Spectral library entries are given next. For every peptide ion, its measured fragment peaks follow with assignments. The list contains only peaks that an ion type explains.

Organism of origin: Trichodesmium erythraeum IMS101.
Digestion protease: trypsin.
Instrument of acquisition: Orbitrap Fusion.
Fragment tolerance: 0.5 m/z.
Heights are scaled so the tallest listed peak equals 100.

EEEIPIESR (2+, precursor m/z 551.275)
```
175.11[11] <y1>
231.14[12] <a2>
240.99[21] <b2-H2O>
258.99[7] <b2>
262.04[7] <y2>
370.12[12] <b3-H2O>
388.11[13] <b3>
391.16[7] <y3>
483.21[8] <b4-H2O>
583.21[8] <y5-H2O>
601.25[100] <y5>
602.32[31] <y5 iso1>
714.39[7] <y6>
843.38[8] <y7>
```
P(correct): 0.99

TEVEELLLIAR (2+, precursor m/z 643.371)
```
157.06[8] <y1-H2O>
174.97[40] <y1>
203.05[71] <a2>
229.02[25] <y2-NH3>
231.01[100] <b2>
246.13[15] <y2>
330.07[17] <b3>
359.16[49] <y3>
360.14[9] <y3 iso1>
459.11[10] <b4>
472.23[41] <y4>
473.17[15] <y4 iso1>
585.29[43] <y5>
698.38[47] <y6>
827.39[57] <y7>
956.41[59] <y8>
1055.56[45] <y9>
```
P(correct): 0.99

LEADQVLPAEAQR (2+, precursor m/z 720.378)
```
175.06[16] <y1>
243.04[22] <b2>
374.15[17] <y3>
429.20[16] <b4>
540.17[20] <b5-NH3>
557.30[28] <b5>
671.25[100] <y6>
672.29[31] <y6 iso1>
784.34[69] <y7>
785.31[16] <y7 iso1>
883.41[25] <y8>
1011.52[28] <y9>
```
P(correct): 0.99